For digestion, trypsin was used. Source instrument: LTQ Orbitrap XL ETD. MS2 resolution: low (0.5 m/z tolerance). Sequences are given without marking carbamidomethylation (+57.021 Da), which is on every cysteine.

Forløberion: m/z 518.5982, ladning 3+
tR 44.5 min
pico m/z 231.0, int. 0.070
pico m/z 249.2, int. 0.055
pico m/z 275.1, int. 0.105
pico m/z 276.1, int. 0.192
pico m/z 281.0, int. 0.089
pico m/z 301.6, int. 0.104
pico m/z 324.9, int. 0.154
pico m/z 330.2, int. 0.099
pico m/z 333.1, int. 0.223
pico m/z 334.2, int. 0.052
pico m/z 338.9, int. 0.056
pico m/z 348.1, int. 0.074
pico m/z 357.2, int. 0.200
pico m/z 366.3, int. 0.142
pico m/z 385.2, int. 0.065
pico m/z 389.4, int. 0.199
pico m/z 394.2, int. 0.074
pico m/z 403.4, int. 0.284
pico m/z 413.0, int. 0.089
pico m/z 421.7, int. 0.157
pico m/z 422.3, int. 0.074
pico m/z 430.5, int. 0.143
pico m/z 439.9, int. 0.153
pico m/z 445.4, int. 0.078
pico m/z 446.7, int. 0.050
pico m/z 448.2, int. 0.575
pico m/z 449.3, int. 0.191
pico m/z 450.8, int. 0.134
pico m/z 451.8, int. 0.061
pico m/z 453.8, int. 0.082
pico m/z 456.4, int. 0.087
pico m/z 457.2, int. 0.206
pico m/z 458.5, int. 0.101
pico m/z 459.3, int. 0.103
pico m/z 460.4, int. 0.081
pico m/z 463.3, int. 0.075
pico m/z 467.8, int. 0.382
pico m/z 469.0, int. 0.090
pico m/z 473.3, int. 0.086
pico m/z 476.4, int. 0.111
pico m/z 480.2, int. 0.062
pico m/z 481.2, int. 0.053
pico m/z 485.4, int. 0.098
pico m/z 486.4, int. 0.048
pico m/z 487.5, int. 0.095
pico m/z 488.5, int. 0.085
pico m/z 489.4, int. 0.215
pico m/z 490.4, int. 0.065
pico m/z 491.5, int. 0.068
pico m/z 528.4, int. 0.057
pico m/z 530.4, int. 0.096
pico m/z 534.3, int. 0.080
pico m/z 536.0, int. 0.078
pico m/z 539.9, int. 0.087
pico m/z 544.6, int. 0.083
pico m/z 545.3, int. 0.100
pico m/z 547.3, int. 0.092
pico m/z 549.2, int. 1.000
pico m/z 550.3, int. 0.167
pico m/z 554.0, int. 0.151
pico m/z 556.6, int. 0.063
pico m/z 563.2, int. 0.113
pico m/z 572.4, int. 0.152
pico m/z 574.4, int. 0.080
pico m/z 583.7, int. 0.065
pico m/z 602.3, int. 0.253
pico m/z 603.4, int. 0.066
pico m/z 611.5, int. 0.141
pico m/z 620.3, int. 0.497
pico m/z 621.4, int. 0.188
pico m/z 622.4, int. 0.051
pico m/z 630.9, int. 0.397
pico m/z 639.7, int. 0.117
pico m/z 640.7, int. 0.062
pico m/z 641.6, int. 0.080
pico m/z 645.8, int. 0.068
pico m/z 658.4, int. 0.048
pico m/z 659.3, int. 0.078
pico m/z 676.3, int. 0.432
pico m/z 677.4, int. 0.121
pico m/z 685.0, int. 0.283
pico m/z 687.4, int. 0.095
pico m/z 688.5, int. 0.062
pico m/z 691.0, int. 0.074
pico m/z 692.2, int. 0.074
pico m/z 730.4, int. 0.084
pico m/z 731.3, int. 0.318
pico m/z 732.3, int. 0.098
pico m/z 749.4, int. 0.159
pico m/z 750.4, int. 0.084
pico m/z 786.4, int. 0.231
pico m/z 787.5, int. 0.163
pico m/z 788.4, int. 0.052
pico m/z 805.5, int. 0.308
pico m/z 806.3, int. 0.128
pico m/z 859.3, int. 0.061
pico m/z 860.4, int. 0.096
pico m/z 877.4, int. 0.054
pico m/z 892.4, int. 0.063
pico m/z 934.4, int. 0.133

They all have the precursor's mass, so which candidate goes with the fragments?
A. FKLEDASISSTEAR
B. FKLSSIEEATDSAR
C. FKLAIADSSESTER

Option B.

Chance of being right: 99%
Annotated peaks: y3 = 333.1, y4 = 448.2, y5 = 549.2, y6 = 620.3, y7 = 749.4, y8++ = 439.9, y10++ = 539.9, b2 = 276.1, b5 = 563.2, b6 = 676.3, b7 = 805.5, b7++ = 403.4, b8++ = 467.8, b10++ = 554.0, b11++ = 611.5, y12-H2O++ = 630.9, b6-H2O = 658.4, b6-NH3 = 659.3, y4 iso1 = 449.3, y5 iso1 = 550.3, y6 iso1 = 621.4, b6 iso1 = 677.4, y7 iso1 = 750.4, b7 iso1 = 806.3